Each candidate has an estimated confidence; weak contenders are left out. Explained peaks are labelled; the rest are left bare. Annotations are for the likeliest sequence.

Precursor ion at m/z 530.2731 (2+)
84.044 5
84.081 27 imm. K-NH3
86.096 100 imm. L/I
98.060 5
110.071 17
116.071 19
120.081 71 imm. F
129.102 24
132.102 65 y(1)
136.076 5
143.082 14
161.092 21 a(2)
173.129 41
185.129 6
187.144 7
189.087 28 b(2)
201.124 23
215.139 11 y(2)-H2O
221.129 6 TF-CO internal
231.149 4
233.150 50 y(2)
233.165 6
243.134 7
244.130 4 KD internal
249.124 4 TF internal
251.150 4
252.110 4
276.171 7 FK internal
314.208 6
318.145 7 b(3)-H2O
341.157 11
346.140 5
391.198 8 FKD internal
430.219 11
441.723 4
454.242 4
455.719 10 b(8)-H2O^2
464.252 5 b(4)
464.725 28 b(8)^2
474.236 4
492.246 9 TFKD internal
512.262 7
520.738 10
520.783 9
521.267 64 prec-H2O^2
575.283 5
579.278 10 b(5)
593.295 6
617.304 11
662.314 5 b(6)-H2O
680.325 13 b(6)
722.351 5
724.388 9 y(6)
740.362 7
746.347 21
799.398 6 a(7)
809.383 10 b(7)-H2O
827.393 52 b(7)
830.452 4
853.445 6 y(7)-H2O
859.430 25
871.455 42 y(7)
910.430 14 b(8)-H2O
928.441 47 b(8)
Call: STFKDTFTL, probability 99%
PTMs: none
Elemental formula: C49H74N10O16
Theoretical neutral mass: 1058.5284 Da
Share of listed intensity explained: 68%
Backbone bonds with an ion: 7 of 8
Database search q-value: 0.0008
Taxon: Homo sapiens
Measured neutral mass: 1058.532 Da
Order not shown by the fragments: S1-T2

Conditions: The sample was obtained from Homo sapiens. Peptides analyzed as is, no protease digest. The spectra come from Orbitrap Fusion, and fragmentation was by HCD.